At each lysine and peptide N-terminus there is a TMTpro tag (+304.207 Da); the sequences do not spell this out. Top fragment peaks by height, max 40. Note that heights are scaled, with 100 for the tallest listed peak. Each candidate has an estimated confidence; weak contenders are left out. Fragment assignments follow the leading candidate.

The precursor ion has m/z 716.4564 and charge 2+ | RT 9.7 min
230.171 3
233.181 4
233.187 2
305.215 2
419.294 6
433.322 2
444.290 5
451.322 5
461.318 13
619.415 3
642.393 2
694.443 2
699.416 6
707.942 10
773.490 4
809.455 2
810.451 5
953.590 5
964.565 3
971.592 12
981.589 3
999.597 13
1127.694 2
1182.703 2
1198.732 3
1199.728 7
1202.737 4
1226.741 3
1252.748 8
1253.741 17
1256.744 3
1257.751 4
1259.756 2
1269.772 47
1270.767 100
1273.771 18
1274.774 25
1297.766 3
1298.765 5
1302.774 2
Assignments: y1+ at 451.32; y3+ at 619.42; y5+ at 773.49; y7+ at 971.59; b1+ at 461.32; b7+ at 981.59; y7-H2O+ at 953.59; b3-NH3+ at 642.39; b4-NH3+ at 699.42; b7-NH3+ at 964.57; a1+ at 433.32; precursor-NH3++ at 707.94; intact tag at 305.22
Sequence: RPTGPPAK
Est. probability: 95%
Mods: only the fixed ones
Formula: C52[13C]14H112N14[15N]4O16
Theoretical neutral mass: 1430.8855 Da
Share of listed intensity explained: 19%
Bonds covered: 4 of 7
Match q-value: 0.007
Precursor neutral mass: 1430.898 Da
Residues the ladder does not order: P2-T3, G4-P5, P6-A7

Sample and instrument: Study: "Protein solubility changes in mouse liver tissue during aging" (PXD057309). Biological source: Mus musculus. Sample conditions: run type: fraction series; material: liver; fraction: 48. Proteins were proteolysed with trypsin. How were the spectra acquired? On Orbitrap Exploris 480, using HCD.